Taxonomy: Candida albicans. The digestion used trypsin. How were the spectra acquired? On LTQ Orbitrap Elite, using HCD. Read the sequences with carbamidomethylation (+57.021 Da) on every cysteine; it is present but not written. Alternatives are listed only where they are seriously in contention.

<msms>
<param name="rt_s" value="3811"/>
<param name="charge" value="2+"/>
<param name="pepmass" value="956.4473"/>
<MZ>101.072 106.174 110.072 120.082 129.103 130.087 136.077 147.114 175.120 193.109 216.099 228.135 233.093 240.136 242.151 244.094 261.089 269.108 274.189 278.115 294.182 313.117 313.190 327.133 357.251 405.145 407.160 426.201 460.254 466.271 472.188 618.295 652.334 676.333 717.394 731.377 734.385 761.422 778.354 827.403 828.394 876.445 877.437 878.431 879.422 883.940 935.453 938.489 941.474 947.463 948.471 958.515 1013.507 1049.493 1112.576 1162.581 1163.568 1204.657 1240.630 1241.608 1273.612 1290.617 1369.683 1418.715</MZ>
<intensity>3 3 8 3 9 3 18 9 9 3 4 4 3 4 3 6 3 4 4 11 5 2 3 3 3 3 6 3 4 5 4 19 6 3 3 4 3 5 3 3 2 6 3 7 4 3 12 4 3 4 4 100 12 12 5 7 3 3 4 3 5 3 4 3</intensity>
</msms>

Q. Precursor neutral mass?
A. 1910.880 Da, calculated as (m/z − 1.00728) × 2.

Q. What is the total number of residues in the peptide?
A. 17 residues.

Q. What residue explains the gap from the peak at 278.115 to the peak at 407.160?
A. The spacing of 129.045 matches glutamate (E), whose residue mass is 129.043.

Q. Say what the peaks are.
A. 147.114: y1, 294.182: y2, 466.271: y4, 652.334: y6, 878.431: y8, 935.453: y9, 1049.493: y10, 1162.581: y11, 1290.617: y12, 1418.715: y13, 278.115: b2, 407.160: b3, 129.103: y1-H2O, 130.087: y1-NH3, 1273.612: y12-NH3, 261.089: b2-NH3, 101.072: Imm-Q, 120.082: Imm-F, 136.077: Imm-Y

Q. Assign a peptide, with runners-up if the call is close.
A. YNESQQLNGPEGETAFK (prob. 0.99)

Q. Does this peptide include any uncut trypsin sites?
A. Missed sites: 0.

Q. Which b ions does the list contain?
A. b2 and b3.